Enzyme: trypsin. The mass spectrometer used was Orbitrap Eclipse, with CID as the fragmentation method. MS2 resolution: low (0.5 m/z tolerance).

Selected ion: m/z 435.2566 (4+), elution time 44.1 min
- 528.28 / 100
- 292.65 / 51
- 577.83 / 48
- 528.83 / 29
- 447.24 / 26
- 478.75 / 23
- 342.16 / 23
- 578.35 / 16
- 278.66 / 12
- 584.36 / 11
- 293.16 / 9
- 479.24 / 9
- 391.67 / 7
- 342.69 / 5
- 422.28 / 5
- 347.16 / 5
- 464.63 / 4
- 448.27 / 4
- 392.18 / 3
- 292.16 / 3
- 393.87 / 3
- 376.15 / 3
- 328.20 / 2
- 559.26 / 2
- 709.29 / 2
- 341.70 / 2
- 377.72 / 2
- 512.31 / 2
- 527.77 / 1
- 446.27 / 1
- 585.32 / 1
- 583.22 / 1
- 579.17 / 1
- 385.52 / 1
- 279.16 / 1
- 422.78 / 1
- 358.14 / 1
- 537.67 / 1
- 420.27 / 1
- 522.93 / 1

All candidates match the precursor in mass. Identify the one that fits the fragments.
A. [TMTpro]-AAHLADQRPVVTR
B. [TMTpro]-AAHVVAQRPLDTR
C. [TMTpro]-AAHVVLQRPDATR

Option C.

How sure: near certain, 99%
Peak assignments: 347.16 [y_3+] | 559.26 [y_5+] | 422.28 [y_7++] | 478.75 [y_8++] | 528.28 [y_9++] | 577.83 [y_10++] | 376.15 [b_1+] | 447.24 [b_2+] | 584.36 [b_3+] | 292.65 [b_3++] | 342.16 [b_4++] | 391.67 [b_5++] | 585.32 [b_3+ isotope]